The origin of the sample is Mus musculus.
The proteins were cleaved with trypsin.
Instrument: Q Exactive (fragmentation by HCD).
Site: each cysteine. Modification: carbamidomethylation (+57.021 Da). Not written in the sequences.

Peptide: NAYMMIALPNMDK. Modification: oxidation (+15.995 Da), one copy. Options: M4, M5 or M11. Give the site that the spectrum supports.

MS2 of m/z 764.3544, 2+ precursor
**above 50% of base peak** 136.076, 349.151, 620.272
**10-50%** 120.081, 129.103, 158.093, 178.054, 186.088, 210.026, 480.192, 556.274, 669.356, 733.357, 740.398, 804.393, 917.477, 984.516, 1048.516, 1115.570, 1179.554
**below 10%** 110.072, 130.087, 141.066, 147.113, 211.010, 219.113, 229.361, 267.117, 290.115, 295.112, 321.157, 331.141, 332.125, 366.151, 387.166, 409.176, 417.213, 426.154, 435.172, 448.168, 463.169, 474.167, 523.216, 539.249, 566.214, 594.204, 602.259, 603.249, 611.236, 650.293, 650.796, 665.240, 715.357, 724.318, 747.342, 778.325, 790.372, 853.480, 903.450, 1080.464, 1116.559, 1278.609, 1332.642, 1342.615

The assignment to M11 agrees with y5 at 620.272, y6 at 733.357 and y7 at 804.393, while the assignment to M5 does not. The ion evidence from y5 at 620.272, y7 at 804.393 and y9 at 1048.516 matches a modified M11 and not a modification on M4. Site: M11. Peptide: NAYMMIALPNM(ox)DK.

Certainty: confident
Peak identities:
mz,ion
129.103,y1-H2O
130.087,y1-NH3
136.076,imm. Y
147.113,y1
158.093,a2
186.088,b2
267.117,YM-CO internal
295.112,YM internal
321.157,a3
331.141,b3-H2O
332.125,b3-NH3
349.151,b3
366.151,AYM internal
409.176,y3
426.154,YMM internal
463.169,b4-NH3
474.167,PNM(ox)D internal
480.192,b4
523.216,y4
556.274,y5-CH4SO
594.204,b5-NH3
602.259,y5-H2O
603.249,y5-NH3
611.236,b5
620.272,y5
669.356,y6-CH4SO
724.318,b6
733.357,y6
740.398,y7-CH4SO
778.325,b7-NH3
804.393,y7
853.480,y8-CH4SO
917.477,y8
984.516,y9-CH4SO
1048.516,y9
1179.554,y10
1342.615,y11